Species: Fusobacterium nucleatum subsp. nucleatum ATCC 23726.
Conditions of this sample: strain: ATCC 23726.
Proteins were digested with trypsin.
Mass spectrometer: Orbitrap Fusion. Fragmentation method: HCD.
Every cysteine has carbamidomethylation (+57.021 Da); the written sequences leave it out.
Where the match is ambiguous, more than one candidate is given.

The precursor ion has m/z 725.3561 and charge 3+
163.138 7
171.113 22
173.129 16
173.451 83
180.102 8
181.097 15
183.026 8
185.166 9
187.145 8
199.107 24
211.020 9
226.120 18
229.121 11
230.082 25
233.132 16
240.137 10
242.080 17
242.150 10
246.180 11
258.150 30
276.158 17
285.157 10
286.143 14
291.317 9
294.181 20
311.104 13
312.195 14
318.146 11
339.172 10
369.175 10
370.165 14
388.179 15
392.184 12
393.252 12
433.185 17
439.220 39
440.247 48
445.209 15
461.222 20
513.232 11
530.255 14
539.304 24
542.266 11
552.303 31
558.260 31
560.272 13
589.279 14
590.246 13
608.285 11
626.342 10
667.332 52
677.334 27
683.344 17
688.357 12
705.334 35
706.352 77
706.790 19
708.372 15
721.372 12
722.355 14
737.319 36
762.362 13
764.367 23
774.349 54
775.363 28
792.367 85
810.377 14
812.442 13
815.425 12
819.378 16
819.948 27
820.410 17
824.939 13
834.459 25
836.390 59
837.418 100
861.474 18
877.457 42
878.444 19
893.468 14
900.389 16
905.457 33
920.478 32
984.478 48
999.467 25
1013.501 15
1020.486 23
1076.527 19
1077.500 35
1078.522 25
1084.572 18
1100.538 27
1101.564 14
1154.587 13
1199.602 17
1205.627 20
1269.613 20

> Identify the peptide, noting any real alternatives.
TREGNFSIN[Deamidated]GLM[Oxidation]GIDLYEK [secure, 99%]

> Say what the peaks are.
276.158 [y2+]; 439.220 [y3+]; 552.303 [y4+]; 667.332 [y5+]; 984.478 [y8+]; 1154.587 [y10+]; 1269.613 [y11+]; 558.260 [b5+]; 705.334 [b6+]; 792.367 [b7+]; 905.457 [b8+]; 1020.486 [b9+]; 1077.500 [b10+]; 258.150 [y2-H2O+]; 820.410 [y7-NH3+]; 920.478 [y8-CH4SO+]; 683.344 [y12-NH3++]; 370.165 [b3-NH3+]; 774.349 [b7-H2O+]; 388.179 [b7-NH3++]; 530.255 [b10-H2O++]; 677.334 [a6+]; 764.367 [a7+]; 877.457 [a8+]; 286.143 [int IN[Deamidated]G]; 392.184 [int DLY]

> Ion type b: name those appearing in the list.
b5, b6, b7, b8, b9 and b10.

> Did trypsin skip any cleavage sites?
Cleavage did not occur after R2; the total is 1.

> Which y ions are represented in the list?
y2, y3, y4, y5, y8, y10 and y11.